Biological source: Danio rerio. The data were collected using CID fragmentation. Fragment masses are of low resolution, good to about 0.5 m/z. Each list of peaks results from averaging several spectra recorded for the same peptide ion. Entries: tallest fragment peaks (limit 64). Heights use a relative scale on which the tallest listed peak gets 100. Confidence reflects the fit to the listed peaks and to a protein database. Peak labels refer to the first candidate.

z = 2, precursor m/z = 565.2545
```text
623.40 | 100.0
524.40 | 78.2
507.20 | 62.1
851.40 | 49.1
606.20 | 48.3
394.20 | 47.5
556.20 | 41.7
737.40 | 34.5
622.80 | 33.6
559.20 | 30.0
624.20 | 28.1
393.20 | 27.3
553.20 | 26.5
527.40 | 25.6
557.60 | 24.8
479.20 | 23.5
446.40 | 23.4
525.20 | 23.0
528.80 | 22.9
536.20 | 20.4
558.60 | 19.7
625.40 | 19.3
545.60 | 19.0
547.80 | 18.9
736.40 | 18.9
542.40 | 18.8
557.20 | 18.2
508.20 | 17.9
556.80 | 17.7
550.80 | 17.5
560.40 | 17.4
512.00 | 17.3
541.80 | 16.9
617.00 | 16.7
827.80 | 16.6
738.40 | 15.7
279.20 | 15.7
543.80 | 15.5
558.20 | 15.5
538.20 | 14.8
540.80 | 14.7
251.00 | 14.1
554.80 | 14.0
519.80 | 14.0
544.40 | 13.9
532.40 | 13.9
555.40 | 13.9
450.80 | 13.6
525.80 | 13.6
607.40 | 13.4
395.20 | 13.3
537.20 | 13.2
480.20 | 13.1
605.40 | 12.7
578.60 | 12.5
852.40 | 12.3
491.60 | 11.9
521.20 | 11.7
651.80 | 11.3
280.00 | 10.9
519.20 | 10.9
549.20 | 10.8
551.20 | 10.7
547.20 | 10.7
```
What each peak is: y3 393.20, y4 524.40, y5 623.40, y6 736.40, y7 851.40, b2 279.20, b3 394.20, b4 507.20, b5 606.20, b6 737.40, a2 251.00, precursor-H2O 2+ 556.20, b3 13C 395.20, b4 13C 508.20, b6 13C 738.40, y7 13C 852.40
Top candidate: DYDIVMAM[+15.9949]R 95%
Mods: oxidation on M8
Formula: C47H76N12O16S2
Calculated mass: 1128.4944 Da